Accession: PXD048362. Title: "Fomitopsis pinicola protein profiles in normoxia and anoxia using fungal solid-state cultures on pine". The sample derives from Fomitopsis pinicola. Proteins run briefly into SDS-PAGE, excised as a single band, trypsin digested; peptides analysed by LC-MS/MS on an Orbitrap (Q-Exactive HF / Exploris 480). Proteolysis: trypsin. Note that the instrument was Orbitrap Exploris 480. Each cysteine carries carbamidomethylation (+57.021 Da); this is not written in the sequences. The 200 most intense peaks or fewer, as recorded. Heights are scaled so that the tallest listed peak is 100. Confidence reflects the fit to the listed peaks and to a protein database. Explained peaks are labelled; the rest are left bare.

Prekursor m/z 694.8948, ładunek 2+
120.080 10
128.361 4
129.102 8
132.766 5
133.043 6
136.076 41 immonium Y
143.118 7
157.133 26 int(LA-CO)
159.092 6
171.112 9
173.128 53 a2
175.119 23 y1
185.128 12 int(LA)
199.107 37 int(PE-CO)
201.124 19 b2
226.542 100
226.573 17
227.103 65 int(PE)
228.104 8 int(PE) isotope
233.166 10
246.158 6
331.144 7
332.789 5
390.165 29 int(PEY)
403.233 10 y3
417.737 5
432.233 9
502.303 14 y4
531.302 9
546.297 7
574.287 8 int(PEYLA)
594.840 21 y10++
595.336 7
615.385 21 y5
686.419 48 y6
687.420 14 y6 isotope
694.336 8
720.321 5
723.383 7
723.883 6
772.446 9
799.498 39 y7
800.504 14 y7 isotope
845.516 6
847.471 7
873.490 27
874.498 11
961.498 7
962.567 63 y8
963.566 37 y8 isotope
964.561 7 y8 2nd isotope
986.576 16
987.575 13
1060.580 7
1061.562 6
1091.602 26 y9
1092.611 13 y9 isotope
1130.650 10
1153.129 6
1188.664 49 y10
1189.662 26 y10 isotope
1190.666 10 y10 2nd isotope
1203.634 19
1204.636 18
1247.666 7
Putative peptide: TVPEYLALVVER 99%
Mods: none
Formula: C64H105N15O19
Precursor mass error: +2.8 ppm
Backbone bonds with an ion: 9 of 11
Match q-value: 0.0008
Measured neutral mass: 1387.775 Da
Order not fixed by the main ion series: T1-V2, V10-E11